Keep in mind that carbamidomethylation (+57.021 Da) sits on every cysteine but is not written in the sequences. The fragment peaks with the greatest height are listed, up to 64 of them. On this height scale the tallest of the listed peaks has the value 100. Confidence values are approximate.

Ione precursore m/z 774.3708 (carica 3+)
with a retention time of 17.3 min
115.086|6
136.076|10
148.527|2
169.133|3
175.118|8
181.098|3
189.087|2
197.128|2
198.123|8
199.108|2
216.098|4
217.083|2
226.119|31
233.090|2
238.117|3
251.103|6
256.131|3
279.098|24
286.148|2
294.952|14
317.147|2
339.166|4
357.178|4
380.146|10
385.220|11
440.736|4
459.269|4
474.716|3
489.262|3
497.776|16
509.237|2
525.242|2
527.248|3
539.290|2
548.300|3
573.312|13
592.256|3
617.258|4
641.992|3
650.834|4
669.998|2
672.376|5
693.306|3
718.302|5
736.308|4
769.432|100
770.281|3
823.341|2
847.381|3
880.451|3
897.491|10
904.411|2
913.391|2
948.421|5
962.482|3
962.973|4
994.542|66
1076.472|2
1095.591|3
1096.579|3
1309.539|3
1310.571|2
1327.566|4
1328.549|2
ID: YDTPSATSTSTNTPQPVNNAVR
Confidence in the match: 99%
Also possible: none close
Monoisotopic mass: 2320.0931 Da; Intensity explained: 82%; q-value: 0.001; From protein: Bromodomain adjacent to zinc finger domain protein 1A (baz1a.L, A0A1L8FAQ0); Protein positions: 1037-1058; Taxon: Xenopus laevis; Order not shown by the fragments: Y1-D2, P4-T7, T9-N12, N19-V21
Annotated peaks: y1 at 175.118, y4 at 459.269, y5 at 573.312, y6 at 672.376, y7 at 769.432, y7 2+ at 385.220, y8 at 897.491, y9 at 994.542, y9 2+ at 497.776, y10 at 1095.591, y10 2+ at 548.300, b2 at 279.098, b3 at 380.146, b7 at 736.308, b8 at 823.341, b13 at 1327.566, y8-NH3 2+ at 440.736, y9-NH3 2+ at 489.262, y10-H2O 2+ at 539.290, y19-H2O 2+ at 962.482, y19-NH3 2+ at 962.973, b6-H2O at 617.258, b7-H2O at 718.302, a2 at 251.103, internal PV-CO at 169.133, internal TP-H2O at 181.098, internal TS at 189.087, internal PV at 197.128, internal PQ-CO at 198.123, internal TP at 199.108, internal TN at 216.098, internal DT at 217.083, internal PQ at 226.119, internal PSA-H2O at 238.117, internal PSA at 256.131, internal TNT at 317.147, internal TPSA at 357.178, Imm-Y at 136.076

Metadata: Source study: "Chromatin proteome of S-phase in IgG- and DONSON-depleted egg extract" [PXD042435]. The analysed material came from Xenopus laevis. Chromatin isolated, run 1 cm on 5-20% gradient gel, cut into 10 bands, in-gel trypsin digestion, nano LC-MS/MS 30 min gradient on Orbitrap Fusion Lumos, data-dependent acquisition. The sample: material: egg extract replicating chromatin; fraction: band 03. Peptides were produced with trypsin as the protease. Which instrument? Orbitrap Fusion Lumos.